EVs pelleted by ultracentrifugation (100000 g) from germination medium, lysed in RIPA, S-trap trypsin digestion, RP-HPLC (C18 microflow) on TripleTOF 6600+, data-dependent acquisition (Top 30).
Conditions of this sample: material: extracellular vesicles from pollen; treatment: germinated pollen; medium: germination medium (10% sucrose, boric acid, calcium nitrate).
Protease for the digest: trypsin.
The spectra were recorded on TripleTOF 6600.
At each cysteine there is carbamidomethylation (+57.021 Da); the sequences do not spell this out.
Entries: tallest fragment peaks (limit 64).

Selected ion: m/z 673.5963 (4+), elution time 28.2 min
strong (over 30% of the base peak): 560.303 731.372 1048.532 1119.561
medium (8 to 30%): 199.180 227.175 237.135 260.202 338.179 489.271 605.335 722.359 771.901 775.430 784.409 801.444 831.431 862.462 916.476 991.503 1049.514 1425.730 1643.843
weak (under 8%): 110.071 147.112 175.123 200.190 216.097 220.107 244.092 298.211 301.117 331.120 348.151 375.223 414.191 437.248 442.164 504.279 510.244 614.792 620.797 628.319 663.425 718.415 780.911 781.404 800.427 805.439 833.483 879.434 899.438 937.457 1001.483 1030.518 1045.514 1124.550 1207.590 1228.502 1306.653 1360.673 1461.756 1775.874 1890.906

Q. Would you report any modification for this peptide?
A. No reportable modification.

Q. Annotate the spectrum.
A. 147.112 y1 +K | 260.202 y2 +L | 375.223 y3 +D | 489.271 y4 +N | 560.303 y5 +A | 801.444 y7 +QI | 916.476 y8 +D | 1030.518 y9 +N | 237.135 b2 +VH | 338.179 b3 +T | 437.248 b4 +V | 663.425 b6 +LI | 1360.673 b12 | 1461.756 b13 +T | 731.372 b13^2 | 780.911 b14^2 +V | 831.431 b15^2 +T | 1775.874 b16 +N | 1890.906 b17 +D | 784.409 y7-NH3 | 899.438 y8-NH3 | 1119.561 y20-NH3^2 | 833.483 b8-H2O | 722.359 b13-H2O^2 | 771.901 b14-H2O^2 | 1643.843 b15-H2O | 879.434 b16-H2O^2 | 937.457 b17-NH3^2 | 1001.483 b18-NH3^2 | 1207.590 b22-H2O^2 | 199.180 internal LI-CO | 216.097 internal TN | 227.175 internal LI | 244.092 internal DQ | 301.117 internal AND | 110.071 immonium H

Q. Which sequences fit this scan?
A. VHTVLISTQHDETVTNDQIANDLK
How sure: near certain

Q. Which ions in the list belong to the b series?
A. b2, b3, b4, b6, b12, b13, b14, b15, b16 and b17.